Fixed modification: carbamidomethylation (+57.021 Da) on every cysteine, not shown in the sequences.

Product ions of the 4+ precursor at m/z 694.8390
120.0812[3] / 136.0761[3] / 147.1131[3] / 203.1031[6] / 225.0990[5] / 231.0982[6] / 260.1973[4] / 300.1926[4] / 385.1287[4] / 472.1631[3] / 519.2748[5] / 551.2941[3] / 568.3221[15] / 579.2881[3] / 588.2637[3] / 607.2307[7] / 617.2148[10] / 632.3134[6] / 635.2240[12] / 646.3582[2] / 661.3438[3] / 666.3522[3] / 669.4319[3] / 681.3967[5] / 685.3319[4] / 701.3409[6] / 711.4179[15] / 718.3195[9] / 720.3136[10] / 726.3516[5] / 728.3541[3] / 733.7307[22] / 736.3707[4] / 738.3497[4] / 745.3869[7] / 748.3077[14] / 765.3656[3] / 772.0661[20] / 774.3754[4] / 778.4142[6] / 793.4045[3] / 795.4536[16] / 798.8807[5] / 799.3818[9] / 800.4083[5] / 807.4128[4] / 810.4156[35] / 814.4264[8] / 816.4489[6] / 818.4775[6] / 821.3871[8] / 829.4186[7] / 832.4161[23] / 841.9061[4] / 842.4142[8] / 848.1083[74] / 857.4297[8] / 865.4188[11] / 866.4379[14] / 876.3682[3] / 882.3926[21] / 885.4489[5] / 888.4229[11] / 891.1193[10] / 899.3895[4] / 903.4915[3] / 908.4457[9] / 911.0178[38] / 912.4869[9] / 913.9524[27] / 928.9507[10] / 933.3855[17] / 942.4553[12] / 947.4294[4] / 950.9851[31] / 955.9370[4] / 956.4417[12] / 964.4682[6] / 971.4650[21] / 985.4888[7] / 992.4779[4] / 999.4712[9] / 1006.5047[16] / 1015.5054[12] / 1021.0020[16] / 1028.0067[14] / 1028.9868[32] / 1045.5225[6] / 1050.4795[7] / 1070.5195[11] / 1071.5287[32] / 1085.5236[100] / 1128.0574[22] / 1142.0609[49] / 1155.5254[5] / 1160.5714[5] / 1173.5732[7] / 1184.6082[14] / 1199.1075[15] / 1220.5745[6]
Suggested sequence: SHCSYLQGLYDRPADFANLGNHLK, probability 0.99
PTMs: only the fixed ones | Molecular formula: C122H182N36O37S | Monoisotopic mass: 2775.3187 Da | Error: +2.9 ppm | Explained intensity: 22% | Backbone bonds with an ion: 14 of 23 | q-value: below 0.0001 | Measured neutral mass: 2775.327 Da
Labelled peaks:
120.0812  imm F
136.0761  imm Y
147.1131  y1
225.0990  b2
260.1973  y2
385.1287  b3
472.1631  b4
551.2941  y5-NH3
568.3221  y5
607.2307  a5
617.2148  b5-H2O
635.2240  b5
681.3967  y6
720.3136  a6
748.3077  b6
778.4142  y7-NH3
795.4536  y7
857.4297  y15-NH3++
876.3682  b7
882.3926  b15++
913.9524  y16-NH3++
933.3855  b8
947.4294  b16-NH3++
950.9851  y17++
955.9370  b16++
1006.5047  y18-NH3++

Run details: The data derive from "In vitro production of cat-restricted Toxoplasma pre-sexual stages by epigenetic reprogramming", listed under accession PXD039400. The study covers Homo sapiens and Toxoplasma gondii RH. Sample conditions: strain: RH AP2XII-1 mAID / AP2XI-2 mAID; material: infected human foreskin fibroblast cells; genotype: AP2XII-1 and AP2XI-2 conditional double knockdown (auxin-inducible degron); treatment: indole-3-acetic acid (AP2 depletion); time: 48 h; medium: DMEM with 10% fetal bovine serum. The digest was prepared with trypsin. The data come from Q Exactive HF.